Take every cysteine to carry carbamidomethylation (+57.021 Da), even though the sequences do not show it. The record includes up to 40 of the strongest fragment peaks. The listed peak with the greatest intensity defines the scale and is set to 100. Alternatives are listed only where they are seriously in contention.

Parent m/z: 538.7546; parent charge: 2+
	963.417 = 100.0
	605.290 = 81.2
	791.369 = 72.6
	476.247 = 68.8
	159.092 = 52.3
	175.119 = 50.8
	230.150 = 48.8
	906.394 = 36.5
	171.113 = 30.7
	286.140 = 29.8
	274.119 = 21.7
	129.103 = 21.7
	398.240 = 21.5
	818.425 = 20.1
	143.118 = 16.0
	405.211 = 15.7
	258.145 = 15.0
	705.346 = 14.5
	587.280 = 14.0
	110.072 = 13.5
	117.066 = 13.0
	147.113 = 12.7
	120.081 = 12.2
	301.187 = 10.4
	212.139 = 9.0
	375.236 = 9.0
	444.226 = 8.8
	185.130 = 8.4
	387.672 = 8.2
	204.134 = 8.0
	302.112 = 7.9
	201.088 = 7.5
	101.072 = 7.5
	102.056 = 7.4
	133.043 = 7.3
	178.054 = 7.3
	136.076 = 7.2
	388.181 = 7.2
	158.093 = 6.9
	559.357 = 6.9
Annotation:
175.119 → y1
405.211 → y3
476.247 → y4
605.290 → y5
791.369 → y6
906.394 → y7
963.417 → y8
171.113 → b2
286.140 → b3
158.093 → y1-NH3
388.181 → y3-NH3
587.280 → y5-H2O
387.672 → y6-NH3++
143.118 → a2
258.145 → a3
201.088 → internal-EA
274.119 → internal-DW-CO
302.112 → internal-DW
102.056 → immonium E
159.092 → immonium W
Proposed sequence: LGDWEATER
Confidence in the match: very high
Molecular formula: C46H69N13O17
Bonds covered: 7 of 8
Precursor neutral mass: 1075.495 Da

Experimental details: The sample material stems from Homo sapiens. Conditions of this sample: material: liver tissue; method: LC-MS/MS, Q Exactive HF. Tandem mass spectra were obtained by HCD.